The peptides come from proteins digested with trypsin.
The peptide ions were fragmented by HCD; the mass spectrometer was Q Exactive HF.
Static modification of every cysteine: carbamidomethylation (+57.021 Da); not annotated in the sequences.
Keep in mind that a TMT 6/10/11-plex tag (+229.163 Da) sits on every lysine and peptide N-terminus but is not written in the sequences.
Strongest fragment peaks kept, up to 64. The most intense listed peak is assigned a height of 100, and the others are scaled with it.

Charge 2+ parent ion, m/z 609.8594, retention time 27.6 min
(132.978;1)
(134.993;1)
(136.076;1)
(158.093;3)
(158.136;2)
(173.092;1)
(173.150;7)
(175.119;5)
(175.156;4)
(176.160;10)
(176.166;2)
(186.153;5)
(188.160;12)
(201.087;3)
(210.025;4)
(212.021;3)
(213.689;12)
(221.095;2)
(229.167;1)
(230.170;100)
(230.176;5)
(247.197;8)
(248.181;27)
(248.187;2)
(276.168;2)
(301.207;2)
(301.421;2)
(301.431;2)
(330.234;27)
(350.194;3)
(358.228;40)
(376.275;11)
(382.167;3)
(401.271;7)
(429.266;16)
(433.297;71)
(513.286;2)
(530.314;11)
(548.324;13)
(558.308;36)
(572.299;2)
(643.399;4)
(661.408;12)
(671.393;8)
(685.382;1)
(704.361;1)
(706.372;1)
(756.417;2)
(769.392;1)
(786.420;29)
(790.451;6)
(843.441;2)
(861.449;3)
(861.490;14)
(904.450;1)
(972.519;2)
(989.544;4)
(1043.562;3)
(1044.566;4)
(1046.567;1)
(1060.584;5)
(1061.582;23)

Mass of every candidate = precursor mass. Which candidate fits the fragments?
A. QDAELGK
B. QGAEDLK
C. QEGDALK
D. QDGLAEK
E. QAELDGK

Answer: E

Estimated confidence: 0.99
What each peak is: y1 at 376.28 | y2 at 433.30 | y3 at 548.32 | y4 at 661.41 | y5 at 790.45 | y6 at 861.49 | b1 at 358.23 | b2 at 429.27 | b3 at 558.31 | b4 at 671.39 | b5 at 786.42 | b6 at 843.44 | y4-H2O at 643.40 | b5-NH3 at 769.39 | a1 at 330.23 | a2 at 401.27 | a3 at 530.31 | internal-AE-CO at 173.09 | internal-AE at 201.09 | whole tag at 230.17